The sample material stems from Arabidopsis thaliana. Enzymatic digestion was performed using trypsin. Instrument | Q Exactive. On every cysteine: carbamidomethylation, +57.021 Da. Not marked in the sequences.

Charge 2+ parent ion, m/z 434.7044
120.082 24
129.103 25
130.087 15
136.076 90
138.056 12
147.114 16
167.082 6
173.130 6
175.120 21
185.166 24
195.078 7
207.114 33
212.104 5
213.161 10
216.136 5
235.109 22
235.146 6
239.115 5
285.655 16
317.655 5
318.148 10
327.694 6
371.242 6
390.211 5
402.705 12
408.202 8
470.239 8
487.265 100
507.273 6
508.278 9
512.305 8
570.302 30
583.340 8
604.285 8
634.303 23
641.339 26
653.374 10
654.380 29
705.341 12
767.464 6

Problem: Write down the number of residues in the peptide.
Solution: 7 amino acid residues.

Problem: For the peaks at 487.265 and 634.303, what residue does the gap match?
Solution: The step is 147.038; methionine (M) with oxidation has residue mass 147.035 and matches it.

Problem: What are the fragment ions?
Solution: {"175.120": "y1", "390.211": "y3", "487.265": "y4", "634.303": "y5", "317.655": "y5++", "705.341": "y6", "235.109": "b2", "470.239": "y4-NH3", "570.302": "y5-CH4SO", "285.655": "y5-CH4SO++", "641.339": "y6-CH4SO", "318.148": "b3-CH4SO", "207.114": "a2", "402.705": "p-CH4SO++", "212.104": "int(PN)", "136.076": "Y immonium"}

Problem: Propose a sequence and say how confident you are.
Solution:
  YAM[Oxidation]PNTR, 0.99

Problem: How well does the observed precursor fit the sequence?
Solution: Error +3.9 ppm vs. calculated m/z 434.7027.

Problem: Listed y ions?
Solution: y1, y3, y4, y5 and y6.